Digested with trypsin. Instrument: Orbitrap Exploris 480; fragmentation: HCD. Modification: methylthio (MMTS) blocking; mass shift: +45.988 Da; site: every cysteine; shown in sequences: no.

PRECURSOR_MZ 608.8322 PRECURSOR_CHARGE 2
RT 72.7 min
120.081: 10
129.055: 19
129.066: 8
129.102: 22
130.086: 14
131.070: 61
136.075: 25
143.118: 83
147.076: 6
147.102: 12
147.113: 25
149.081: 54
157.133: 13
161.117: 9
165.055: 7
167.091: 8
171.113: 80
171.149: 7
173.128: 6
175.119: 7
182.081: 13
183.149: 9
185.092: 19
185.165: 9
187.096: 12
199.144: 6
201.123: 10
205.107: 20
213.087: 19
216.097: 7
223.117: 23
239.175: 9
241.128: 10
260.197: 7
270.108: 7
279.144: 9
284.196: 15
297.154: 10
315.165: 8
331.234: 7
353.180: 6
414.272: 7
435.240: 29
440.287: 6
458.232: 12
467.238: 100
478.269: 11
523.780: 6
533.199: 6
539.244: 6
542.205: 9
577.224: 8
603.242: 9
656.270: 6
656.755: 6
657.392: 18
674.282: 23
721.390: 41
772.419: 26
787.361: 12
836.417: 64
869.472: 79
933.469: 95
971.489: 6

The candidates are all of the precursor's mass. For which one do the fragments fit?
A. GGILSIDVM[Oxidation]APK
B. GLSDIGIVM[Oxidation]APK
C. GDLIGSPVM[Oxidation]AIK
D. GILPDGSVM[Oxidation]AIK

Candidate D. How many b and y ions does each candidate match? 1 for A, 3 for B, 4 for C and 11 for D.

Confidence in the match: confident
Peak labels:
- y9^2+, 467.24
- y9, 933.47
- a2, 143.12
- b2, 171.11
- y9-CH4SO, 869.47
- y8, 836.42
- y7, 721.39
- y9-CH4SO^2+, 435.24
- y8-CH4SO, 772.42
- y1, 147.11
- y1-H2O, 129.10
- int(PD), 213.09
- int(PD-CO), 185.09
- y7-CH4SO, 657.39
- b3, 284.20
- y1-NH3, 130.09
- y9-H2O^2+, 458.23
- y4, 478.27
- int(PDGSVM[Oxidation]), 603.24
- y4-CH4SO, 414.27
- int(PDG), 270.11
- y2, 260.20
- y3, 331.23
- y10^2+, 523.78